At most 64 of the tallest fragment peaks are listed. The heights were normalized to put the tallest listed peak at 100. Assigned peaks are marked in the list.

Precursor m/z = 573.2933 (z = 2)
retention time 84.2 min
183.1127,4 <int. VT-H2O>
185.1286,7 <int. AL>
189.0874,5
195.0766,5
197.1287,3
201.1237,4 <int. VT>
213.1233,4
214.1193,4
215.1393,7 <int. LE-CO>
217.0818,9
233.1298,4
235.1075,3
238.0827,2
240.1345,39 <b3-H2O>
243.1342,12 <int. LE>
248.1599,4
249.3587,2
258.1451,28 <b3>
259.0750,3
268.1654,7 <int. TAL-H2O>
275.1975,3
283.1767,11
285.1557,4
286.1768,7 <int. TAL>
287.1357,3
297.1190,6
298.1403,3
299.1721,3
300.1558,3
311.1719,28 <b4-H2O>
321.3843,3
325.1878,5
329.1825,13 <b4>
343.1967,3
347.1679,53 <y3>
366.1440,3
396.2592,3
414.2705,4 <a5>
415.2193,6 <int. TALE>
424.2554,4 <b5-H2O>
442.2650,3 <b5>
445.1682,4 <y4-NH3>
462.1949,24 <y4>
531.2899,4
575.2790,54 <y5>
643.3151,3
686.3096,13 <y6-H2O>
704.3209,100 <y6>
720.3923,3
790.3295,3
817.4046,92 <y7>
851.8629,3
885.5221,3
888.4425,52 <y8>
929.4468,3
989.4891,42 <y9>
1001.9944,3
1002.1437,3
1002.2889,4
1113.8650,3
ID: GVTALEIDGDR
ID confidence: 99%
Calculated mass: 1144.5724 Da; Precursor error: -0.3 ppm; Explained intensity: 82%; Cleavages seen: 7 of 10; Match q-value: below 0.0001; Protein match: Uncharacterized protein (CT0880, Q8KE13); Protein positions: 345-355; Taxon: Chlorobaculum tepidum; Order taken from the database: G1-V2, G9-R11

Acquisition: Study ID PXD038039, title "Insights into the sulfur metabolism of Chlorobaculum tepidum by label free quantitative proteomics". This one is from Chlorobaculum tepidum TLS. Proteolysis was carried out with trypsin. Fragmentation type: HCD.